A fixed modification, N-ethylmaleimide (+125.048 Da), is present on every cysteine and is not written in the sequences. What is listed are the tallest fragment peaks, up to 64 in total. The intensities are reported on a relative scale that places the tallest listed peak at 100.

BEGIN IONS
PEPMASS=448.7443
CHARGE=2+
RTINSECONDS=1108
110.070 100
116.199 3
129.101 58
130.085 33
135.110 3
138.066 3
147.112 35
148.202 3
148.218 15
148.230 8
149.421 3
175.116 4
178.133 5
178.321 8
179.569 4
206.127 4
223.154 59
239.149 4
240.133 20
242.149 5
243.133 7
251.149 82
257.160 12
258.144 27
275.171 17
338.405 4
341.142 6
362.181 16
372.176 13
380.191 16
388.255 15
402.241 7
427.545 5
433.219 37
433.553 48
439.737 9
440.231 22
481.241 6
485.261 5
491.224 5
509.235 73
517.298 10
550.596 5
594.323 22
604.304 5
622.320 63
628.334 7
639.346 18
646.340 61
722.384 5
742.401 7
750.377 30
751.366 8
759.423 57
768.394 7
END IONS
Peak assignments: immonium H at 110.070 | y1-H2O at 129.101 | y1-NH3 at 130.085 | y1 at 147.112 | a2 at 223.154 | internal LQ at 242.149 | internal LE at 243.133 | b2 at 251.149 | y2-H2O at 257.160 | y2-NH3 at 258.144 | y2 at 275.171 | b3-H2O at 362.181 | internal LEE at 372.176 | b3 at 380.191 | y3 at 388.255 | precursor-H2O(2+) at 439.737 | precursor-NH3(2+) at 440.231 | a4 at 481.241 | internal LEEL at 485.261 | b4-H2O at 491.224 | b4 at 509.235 | y4 at 517.298 | a5 at 594.323 | b5-H2O at 604.304 | b5 at 622.320 | y5-H2O at 628.334 | y5 at 646.340 | a6 at 722.384 | y6-NH3 at 742.401 | b6 at 750.377 | y6 at 759.423
Proposed peptide: HLEELQK
Probability correct: 99%
Not ruled out: none
Modifications: none | Chemical formula: C39H65N11O13 | Calculated monoisotopic mass: 895.4763 Da | Mass error: -2.5 ppm | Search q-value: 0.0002

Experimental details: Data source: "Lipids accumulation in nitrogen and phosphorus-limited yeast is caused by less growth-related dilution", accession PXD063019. Organisms in this study: Yarrowia lipolytica and Rhodotorula toruloides. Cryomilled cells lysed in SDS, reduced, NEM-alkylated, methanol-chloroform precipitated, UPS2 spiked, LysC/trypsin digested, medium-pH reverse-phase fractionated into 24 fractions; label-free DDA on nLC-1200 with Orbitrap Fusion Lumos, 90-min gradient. Sample conditions: strain: IFO0880; material: cells; method: label-free data-dependent acquisition, Orbitrap Fusion Lumos. Digestion: trypsin. Fragmented using HCD.